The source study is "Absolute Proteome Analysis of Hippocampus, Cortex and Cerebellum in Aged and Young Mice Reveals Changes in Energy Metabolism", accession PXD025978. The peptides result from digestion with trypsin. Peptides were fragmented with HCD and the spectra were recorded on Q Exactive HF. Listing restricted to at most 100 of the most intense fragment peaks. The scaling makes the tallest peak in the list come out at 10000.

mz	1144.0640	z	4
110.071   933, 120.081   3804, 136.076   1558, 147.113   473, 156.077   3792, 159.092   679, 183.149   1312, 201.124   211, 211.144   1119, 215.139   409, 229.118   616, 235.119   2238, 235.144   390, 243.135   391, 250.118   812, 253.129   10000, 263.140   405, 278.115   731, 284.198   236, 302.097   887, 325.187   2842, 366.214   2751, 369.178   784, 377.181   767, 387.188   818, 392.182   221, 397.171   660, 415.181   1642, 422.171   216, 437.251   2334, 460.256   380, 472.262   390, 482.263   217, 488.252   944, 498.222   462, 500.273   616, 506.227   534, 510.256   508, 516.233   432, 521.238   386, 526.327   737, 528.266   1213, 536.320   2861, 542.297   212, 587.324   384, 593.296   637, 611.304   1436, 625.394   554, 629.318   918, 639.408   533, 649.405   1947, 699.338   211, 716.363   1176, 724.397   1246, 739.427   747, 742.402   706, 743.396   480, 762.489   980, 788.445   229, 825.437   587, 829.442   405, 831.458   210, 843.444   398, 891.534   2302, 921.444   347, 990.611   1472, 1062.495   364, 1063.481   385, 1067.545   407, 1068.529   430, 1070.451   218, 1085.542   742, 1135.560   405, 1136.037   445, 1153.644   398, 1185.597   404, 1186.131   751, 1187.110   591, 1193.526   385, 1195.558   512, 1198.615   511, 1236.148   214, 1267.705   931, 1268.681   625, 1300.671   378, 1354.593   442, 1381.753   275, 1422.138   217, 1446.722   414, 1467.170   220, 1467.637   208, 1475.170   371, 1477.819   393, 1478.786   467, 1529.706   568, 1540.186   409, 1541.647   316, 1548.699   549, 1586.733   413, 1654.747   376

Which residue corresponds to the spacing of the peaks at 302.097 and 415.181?
The interval measures 113.084 and matches leucine or isoleucine (L/I), residue mass 113.084.

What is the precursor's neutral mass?
4572.227 Da, where the mass equals 4 times (m/z − 1.00728).

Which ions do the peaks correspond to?
156.08 [y1], 253.13 [y2], 366.21 [y3], 437.25 [y4], 536.32 [y5], 649.41 [y6], 762.49 [y7], 891.53 [y8], 990.61 [y9], 1153.64 [y10], 1267.71 [y11], 1477.82 [y13], 739.43 [y13++], 302.10 [b3], 415.18 [b4], 528.27 [b5], 629.32 [b6], 742.40 [b7], 843.44 [b8], 1085.54 [b10], 1198.62 [b11], 1475.17 [b26++], 1548.70 [b27++], 235.12 [y2-H2O], 397.17 [b4-H2O], 510.26 [b5-H2O], 611.30 [b6-H2O], 724.40 [b7-H2O], 825.44 [b8-H2O], 1067.55 [b10-H2O], 1068.53 [b10-NH3], 1540.19 [b27-NH3++], 387.19 [a4], 500.27 [a5], 183.15 [internal PI-CO], 201.12 [internal DI-CO], 211.14 [internal PI], 215.14 [internal IT], 229.12 [internal DI], 235.14 [internal YV-CO], 243.14 [internal EI], 250.12 [internal NY-CO], 263.14 [internal YV], 278.12 [internal NY], 284.20 [internal LVA], 325.19 [internal PIN], 377.18 [internal NYV], 392.18 [internal YVE], 488.25 [internal PINY], 506.23 [internal NYVE], 716.36 [internal PINYVE], 110.07 [imm H], 120.08 [imm F], 136.08 [imm Y], 159.09 [imm W]

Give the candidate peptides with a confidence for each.
EGDIITLTNQIDENWYEGMLHGQSGFFPINYVEILVALPH (almost certain)

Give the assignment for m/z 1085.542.
m/z 1085.542 represents b10, namely the first 10 residues (EGDIITLTNQ), charge 1+.

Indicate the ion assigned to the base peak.
Identity of m/z 253.129: y2 - the last 2 residues (PH), charge 1+.